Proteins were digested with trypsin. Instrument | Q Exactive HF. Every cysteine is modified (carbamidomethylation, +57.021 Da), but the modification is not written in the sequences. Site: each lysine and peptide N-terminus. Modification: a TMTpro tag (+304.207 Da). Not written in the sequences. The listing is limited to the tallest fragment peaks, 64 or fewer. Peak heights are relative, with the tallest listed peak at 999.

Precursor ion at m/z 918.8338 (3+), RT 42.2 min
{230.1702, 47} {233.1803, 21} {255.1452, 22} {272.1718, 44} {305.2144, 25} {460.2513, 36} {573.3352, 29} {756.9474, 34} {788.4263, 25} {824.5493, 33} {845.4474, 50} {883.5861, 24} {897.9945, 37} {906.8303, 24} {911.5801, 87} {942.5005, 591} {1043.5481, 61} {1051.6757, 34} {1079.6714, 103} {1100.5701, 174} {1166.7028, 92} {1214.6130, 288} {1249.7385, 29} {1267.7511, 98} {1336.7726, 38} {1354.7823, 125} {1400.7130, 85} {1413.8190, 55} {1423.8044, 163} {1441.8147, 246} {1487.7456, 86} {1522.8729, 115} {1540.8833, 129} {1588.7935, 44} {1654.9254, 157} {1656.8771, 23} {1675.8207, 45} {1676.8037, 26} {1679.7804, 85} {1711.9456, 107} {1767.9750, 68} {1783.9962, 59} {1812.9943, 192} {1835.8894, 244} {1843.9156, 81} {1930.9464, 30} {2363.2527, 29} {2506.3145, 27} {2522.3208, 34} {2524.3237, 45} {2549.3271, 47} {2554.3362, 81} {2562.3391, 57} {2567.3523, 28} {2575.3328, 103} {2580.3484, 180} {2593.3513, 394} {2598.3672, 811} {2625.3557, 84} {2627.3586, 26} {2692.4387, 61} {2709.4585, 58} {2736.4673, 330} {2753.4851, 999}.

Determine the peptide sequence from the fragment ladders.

The precursor is at m/z 918.8338, its charge is 3+, and its neutral mass is 2753.480 Da.

Here is the y series, read from the C-terminus and starting from water plus a proton (19.018):
y2 272.1718: +253.1540 = a gap that may be P + R (this step gives no order)
y4 460.2513: +188.0795 = a gap that may be G + M, or S + T (this step gives no order)
y5 573.3352: +113.0839 = L/I
y7 788.4263: +215.0911 = a gap that may be N + T, or Q + S (this step gives no order)
y8 845.4474: +57.0211 = G
y9 942.5005: +97.0531 = P
y10 1043.5481: +101.0476 = T
y11 1100.5701: +57.0220 = G
y12 1214.6130: +114.0429 = N
y14 1400.7130: +186.1000 = a gap that may be S + V (this step gives no order)
y15 1487.7456: +87.0326 = S
y16 1588.7935: +101.0479 = T
y17 1675.8207: +87.0272 = S
y19 1843.9156: +168.0949 = a gap that may be A + P (this step gives no order)
y20 1930.9464: +87.0308 = S
y21 2363.2527: +432.3063 = K(+304.21)
From the last y ion up to MH+: 391.23 = S with the terminal +304.21

Stepping through the b ions from the N-terminus, beginning from a proton (1.007):
b2 824.5493: +823.5420 = a gap that may be K(+304.21) + S, after taking off the terminal +304.21 (this step gives no order)
b3 911.5801: +87.0308 = S
b5 1079.6714: +168.0913 = a gap that may be A + P (this step gives no order)
b6 1166.7028: +87.0314 = S
b7 1267.7511: +101.0483 = T
b8 1354.7823: +87.0312 = S
b9 1441.8147: +87.0324 = S
b10 1540.8833: +99.0686 = V
b11 1654.9254: +114.0421 = N
b12 1711.9456: +57.0202 = G
b13 1812.9943: +101.0487 = T

From these steps alone: SKS(168.0913 Da)STSSVNGTPG(215.0911 Da)L(188.0795 Da)(253.1540 Da). Read L as L or I.

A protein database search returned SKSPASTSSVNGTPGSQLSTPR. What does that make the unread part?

The gap of 168.0913 is PA, calculated 168.090.
The gap of 215.0911 is SQ, calculated 215.091.
The gap of 188.0795 is ST, calculated 188.080.
The gap of 253.1540 is PR, calculated 253.154.
Peptide mass: 2753.480 Da (calculated).

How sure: secure
Fragment matches:
| m/z | ion |
|---|---|
| 942.5005 | y9+ |
| 1214.6130 | y12+ |
| 1441.8147 | b9+ |
| 1812.9943 | b13+ |
| 1100.5701 | y11+ |
| 1423.8044 | b9-H2O+ |
| 1654.9254 | b11+ |
| 1540.8833 | b10+ |
| 1354.7823 | b8+ |
| 1522.8729 | b10-H2O+ |
| 1711.9456 | b12+ |
| 1079.6714 | b5+ |
| 1267.7511 | b7+ |
| 1166.7028 | b6+ |
| 911.5801 | b3+ |
| 1487.7456 | y15+ |
| 1400.7130 | y14+ |
| 1843.9156 | y19+ |
| 1043.5481 | y10+ |
| 1413.8190 | a9+ |
| 845.4474 | y8+ |
| 1675.8207 | y17+ |
| 272.1718 | y2+ |
| 1588.7935 | y16+ |
| 1336.7726 | b8-H2O+ |
| 897.9945 | b13-H2O++ |
| 460.2513 | y4+ |
| 1051.6757 | a5+ |
| 824.5493 | b2+ |
| 1930.9464 | y20+ |
| 1249.7385 | b7-H2O+ |
| 573.3352 | y5+ |
| 2363.2527 | y21+ |
| 305.2144 | tag ion |
| 788.4263 | y7+ |
| 883.5861 | a3+ |
| 255.1452 | y2-NH3+ |